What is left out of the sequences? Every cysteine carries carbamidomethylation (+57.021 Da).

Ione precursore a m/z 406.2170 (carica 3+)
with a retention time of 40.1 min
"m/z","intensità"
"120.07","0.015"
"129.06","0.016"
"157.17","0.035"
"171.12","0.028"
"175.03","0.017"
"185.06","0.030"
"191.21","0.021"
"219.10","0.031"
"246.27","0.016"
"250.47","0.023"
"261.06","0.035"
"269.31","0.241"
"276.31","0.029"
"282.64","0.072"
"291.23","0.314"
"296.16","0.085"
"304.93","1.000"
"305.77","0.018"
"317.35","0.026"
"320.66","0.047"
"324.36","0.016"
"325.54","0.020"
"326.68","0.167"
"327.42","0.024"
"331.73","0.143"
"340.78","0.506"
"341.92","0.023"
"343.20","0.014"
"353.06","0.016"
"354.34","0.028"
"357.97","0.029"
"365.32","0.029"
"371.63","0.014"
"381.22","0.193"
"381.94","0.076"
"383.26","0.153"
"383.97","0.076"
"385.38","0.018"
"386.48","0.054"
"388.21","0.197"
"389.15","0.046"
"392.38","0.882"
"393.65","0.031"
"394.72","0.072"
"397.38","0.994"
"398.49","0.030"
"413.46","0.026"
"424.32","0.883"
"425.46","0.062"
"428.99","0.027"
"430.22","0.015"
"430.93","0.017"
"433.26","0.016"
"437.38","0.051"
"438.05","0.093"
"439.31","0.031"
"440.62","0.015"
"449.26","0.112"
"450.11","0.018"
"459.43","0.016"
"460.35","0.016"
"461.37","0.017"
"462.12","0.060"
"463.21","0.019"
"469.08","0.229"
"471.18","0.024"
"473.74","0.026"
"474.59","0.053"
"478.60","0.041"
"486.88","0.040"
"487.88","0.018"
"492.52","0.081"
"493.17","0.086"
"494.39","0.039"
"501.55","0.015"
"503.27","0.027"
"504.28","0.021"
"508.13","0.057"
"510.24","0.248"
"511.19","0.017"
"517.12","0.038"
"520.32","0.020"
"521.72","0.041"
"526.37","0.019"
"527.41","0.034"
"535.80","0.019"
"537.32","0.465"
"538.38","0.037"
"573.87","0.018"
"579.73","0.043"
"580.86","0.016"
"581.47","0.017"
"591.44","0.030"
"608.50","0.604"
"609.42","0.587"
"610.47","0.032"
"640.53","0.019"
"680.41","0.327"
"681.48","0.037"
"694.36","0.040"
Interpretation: THAEAVALYNK
Conf.: 0.99
Other contenders: none
Formula: C54H85N15O17
Precursor mass error: +3.6 ppm
Measured neutral mass: 1215.629 Da
Assignments: 424.32 [y3]; 537.32 [y4]; 269.31 [y4++]; 608.50 [y5]; 304.93 [y5++]; 439.31 [b4]; 510.24 [b5]; 680.41 [b7]; 340.78 [b7++]; 397.38 [b8++]; 331.73 [b7-H2O++]; 388.21 [b8-H2O++]; 425.46 [y3 isotope]; 511.19 [b5 isotope]; 538.38 [y4 isotope]; 681.48 [b7 isotope]

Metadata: Bacteroid proteomes of near isogenic Rhizobium leguminosarum strains were compared between pea nodules (bv. viciae A34) and common bean nodules (bv. phaseoli 4292). Absolute protein abundance was measured with a Hi3 spike-in standard, using three biological replicates each run three times. The sample: material: root nodule bacteroids. The digest was prepared with trypsin. The peptide ions were fragmented by CID; the mass spectrometer was LTQ Orbitrap. MS2 resolution: low (0.5 m/z tolerance).